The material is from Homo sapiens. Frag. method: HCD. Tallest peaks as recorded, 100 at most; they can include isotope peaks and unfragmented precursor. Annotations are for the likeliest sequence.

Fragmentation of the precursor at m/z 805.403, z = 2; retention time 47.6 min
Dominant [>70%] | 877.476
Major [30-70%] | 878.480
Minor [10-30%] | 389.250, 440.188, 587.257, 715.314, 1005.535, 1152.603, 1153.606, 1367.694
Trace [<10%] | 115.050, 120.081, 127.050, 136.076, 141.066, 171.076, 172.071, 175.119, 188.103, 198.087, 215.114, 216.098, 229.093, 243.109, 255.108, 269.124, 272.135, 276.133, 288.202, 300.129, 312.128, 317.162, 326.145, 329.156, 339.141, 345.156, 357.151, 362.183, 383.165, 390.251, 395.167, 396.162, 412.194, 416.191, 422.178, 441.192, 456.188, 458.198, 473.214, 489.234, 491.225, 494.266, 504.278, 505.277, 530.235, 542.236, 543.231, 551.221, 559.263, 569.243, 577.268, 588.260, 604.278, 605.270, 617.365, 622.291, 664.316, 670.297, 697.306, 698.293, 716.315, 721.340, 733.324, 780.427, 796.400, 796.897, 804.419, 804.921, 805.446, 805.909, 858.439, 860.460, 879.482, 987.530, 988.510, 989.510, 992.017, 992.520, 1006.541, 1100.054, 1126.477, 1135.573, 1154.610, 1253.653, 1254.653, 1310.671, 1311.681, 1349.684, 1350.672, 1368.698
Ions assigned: 115.050: b2 | 120.081: immonium F | 136.076: immonium Y | 172.071: b3 | 175.119: y1 | 198.087: internal GGT-H2O | 215.114: a4 | 216.098: internal GGT | 243.109: b4 | 272.135: a5 | 276.133: internal FQ | 288.202: y2 | 300.129: b5 | 329.156: a6 | 339.141: b6-H2O | 357.151: b6 | 389.250: y3 | 390.251: y3 isotope | 440.188: b7-H2O | 441.192: b7-H2O isotope | 458.198: b7 | 489.234: internal PYLD | 494.266: y8-H2O++ | 504.278: y4 | 505.277: y4 isotope | 577.268: a8 | 587.257: b8-H2O | 588.260: b8-H2O isotope | 605.270: b8 | 617.365: y5 | 715.314: b9-H2O | 716.315: b9-H2O isotope | 733.324: b9 | 780.427: y6 | 796.400: precursor-H2O++ | 796.897: precursor-H2O++ isotope | 877.476: y7 | 878.480: y7 isotope | 879.482: y7 2nd isotope | 987.530: y8-H2O | 988.510: y8-NH3 | 989.510: y8-NH3 isotope | 1005.535: y8 | 1006.541: y8 isotope | 1135.573: y9-NH3 | 1152.603: y9 | 1153.606: y9 isotope | 1154.610: y9 2nd isotope | 1253.653: y10 | 1254.653: y10 isotope | 1310.671: y11 | 1311.681: y11 isotope | 1349.684: y12-H2O | 1367.694: y12 | 1368.698: y12 isotope
Candidate sequences:
* GGGAGGTFQPYLDTLR	99%
Mods: none; Chemical formula: C71H108N20O23; Calculated mass: 1608.7896 Da; Intensity explained: 81%; Bond coverage: 14 of 15; Protein: Signal recognition particle receptor subunit beta (SRPRB, Q9Y5M8); Taxon: Homo sapiens; Order taken from the database: none